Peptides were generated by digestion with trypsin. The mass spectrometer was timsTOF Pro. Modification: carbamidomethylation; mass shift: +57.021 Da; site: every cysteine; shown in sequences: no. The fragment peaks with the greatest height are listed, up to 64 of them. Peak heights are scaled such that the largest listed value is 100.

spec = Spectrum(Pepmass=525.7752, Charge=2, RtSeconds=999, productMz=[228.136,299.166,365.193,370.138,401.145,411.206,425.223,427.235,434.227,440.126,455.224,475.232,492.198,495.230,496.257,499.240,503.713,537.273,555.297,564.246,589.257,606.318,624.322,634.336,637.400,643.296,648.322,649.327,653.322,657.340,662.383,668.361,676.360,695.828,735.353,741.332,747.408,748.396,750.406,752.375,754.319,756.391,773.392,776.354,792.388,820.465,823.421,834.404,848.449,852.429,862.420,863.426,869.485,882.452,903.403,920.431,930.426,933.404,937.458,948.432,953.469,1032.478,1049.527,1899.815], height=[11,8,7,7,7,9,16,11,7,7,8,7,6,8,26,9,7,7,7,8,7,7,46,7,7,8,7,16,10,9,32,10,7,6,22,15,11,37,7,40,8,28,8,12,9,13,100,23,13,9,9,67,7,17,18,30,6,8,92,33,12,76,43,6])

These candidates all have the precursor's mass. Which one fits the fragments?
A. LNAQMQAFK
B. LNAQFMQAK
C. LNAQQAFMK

Answer: C
Matched b and y fragment ions: 7 for A, 7 for B and 11 for C.

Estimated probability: 99%
Identified fragments: y3 (425.223), y4 (496.257), y5 (624.322), y6 (752.375), y7 (823.421), y8 (937.458), b2 (228.136), b3 (299.166), b4 (427.235), b5 (555.297), b7 (773.392), y6-17 (735.353), y8-17 (920.431), b5-18 (537.273), internal-QQAF (475.232)